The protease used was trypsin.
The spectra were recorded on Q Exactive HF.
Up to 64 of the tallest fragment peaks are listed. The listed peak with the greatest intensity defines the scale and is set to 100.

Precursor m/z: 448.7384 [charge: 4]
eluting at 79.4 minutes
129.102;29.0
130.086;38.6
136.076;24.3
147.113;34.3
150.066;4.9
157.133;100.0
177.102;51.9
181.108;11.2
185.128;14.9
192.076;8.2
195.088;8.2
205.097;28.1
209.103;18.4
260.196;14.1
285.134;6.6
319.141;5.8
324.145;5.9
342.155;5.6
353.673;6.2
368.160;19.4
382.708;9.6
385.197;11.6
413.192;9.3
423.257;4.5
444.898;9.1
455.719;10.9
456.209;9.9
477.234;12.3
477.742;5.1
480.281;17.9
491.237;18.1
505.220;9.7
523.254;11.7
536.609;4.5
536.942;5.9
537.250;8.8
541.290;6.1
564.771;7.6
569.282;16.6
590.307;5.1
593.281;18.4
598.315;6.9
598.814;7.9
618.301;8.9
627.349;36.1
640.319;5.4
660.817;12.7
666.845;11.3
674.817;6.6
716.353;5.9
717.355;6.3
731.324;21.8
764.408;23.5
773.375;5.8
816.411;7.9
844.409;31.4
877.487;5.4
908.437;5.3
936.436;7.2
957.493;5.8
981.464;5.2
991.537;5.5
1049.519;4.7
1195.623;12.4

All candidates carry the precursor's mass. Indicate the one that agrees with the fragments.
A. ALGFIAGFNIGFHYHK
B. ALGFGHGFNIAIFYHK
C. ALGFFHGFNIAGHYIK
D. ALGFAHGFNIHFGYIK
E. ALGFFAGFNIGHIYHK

Select D (ALGFAHGFNIHFGYIK). Looking at matched b and y ions, we get 3 for A, 4 for B, 5 for C, 15 for D and 3 for E.

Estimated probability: 0.99
Peak assignments: 129.102 -> y1-H2O; 130.086 -> y1-NH3; 136.076 -> Y immonium; 147.113 -> y1; 157.133 -> a2; 177.102 -> internal GF-CO; 181.108 -> internal AH-CO; 185.128 -> b2; 195.088 -> internal HG; 205.097 -> internal GF; 209.103 -> internal AH; 260.196 -> y2; 285.134 -> internal HF; 319.141 -> internal GFN; 342.155 -> internal HGF; 368.160 -> internal FGY; 382.708 -> y6 2+; 413.192 -> internal GFAH; 423.257 -> y3; 444.898 -> y11 3+; 480.281 -> y4; 505.220 -> internal HFGY; 536.609 -> y14 3+; 536.942 -> y14 3+ 13C; 598.315 -> y10 2+; 598.814 -> y10 2+ 13C; 627.349 -> y5; 666.845 -> y11 2+; 764.408 -> y6; 877.487 -> y7; 991.537 -> y8; 1195.623 -> y10